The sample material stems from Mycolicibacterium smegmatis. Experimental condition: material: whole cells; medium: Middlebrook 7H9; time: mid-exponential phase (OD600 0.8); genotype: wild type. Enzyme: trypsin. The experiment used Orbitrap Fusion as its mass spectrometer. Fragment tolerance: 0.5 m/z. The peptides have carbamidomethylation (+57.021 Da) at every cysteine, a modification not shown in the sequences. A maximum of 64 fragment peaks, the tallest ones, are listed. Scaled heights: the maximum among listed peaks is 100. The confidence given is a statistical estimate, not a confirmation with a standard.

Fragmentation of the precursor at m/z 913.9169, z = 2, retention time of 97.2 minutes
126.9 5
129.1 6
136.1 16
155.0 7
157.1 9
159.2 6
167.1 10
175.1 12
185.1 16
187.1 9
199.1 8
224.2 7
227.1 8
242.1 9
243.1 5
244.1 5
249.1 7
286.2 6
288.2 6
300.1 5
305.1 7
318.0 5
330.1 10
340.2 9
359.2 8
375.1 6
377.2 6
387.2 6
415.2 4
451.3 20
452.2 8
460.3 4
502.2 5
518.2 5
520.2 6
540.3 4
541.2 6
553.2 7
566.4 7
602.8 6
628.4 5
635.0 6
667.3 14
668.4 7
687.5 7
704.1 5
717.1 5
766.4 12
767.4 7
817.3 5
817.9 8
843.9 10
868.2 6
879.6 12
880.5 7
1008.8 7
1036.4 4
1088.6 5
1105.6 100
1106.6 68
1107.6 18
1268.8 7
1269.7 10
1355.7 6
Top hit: DAMGPSYPELVTDFER
Estimated confidence: firm
Elemental formula: C80H119N19O28S; Calculated mass: 1825.8193 Da; Precursor mass error: -0.0 ppm; Bond coverage: 12 of 15; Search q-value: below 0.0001; Protein match: Alanine--tRNA ligase (alaS, A0QWQ4); Taxon: Mycolicibacterium smegmatis; Precursor neutral mass: 1825.819 Da
Peak assignments:
mz,ion
136.1,imm Y
157.1,y1-H2O
159.2,a2
175.1,y1
187.1,b2
286.2,y2-H2O
300.1,b3-H2O
318.0,b3
375.1,b4
451.3,y3
452.2,y3 isotope
541.2,b6-H2O
566.4,y4
667.3,y5
668.4,y5 isotope
766.4,y6
767.4,y6 isotope
879.6,y7
880.5,y7 isotope
1088.6,y9-NH3
1105.6,y9
1106.6,y9 isotope
1268.8,y10
1355.7,y11